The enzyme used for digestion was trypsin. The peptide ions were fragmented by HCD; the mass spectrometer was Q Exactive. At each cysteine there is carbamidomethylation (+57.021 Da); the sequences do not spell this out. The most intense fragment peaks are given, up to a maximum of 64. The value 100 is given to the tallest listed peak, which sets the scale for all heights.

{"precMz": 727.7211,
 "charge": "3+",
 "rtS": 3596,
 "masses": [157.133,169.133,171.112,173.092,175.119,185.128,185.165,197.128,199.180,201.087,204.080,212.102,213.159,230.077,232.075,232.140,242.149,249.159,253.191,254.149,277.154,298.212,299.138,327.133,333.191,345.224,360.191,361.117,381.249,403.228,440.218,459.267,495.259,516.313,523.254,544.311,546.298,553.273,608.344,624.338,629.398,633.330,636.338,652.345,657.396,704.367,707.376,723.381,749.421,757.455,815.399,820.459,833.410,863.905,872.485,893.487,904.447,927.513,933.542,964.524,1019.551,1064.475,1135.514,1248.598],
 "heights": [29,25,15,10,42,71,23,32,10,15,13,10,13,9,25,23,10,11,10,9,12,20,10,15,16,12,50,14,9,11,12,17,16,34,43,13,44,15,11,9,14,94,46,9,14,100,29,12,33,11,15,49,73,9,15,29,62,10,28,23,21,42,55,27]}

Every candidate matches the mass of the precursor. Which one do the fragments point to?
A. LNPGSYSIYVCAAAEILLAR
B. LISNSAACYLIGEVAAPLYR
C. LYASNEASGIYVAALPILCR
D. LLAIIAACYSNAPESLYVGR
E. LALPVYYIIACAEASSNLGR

Answer: E (LALPVYYIIACAEASSNLGR).

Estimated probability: 90%
Peaks accounted for:
mz,ion
157.13,a2
169.13,internal PV-28
171.11,internal LG
173.09,internal AE-28
175.12,y1
185.13,b2
197.13,internal PV
201.09,internal AE
204.08,internal AC-28
232.08,internal AC
232.14,y2
249.16,internal YI-28
277.15,internal YI
298.21,b3
299.14,internal YY-28
327.13,internal YY
345.22,y3
360.19,internal PVY
361.12,internal CAE
381.25,internal ALPV
440.22,internal YYI
459.27,y4
523.25,internal PVYY
546.30,y5
629.40,a6
633.33,y6
636.34,internal PVYYI
657.40,b6
704.37,y7
749.42,internal PVYYII
815.40,y8-18
820.46,b7
833.41,y8
904.45,y9
933.54,b8
1064.48,y10
1135.51,y11
1248.60,y12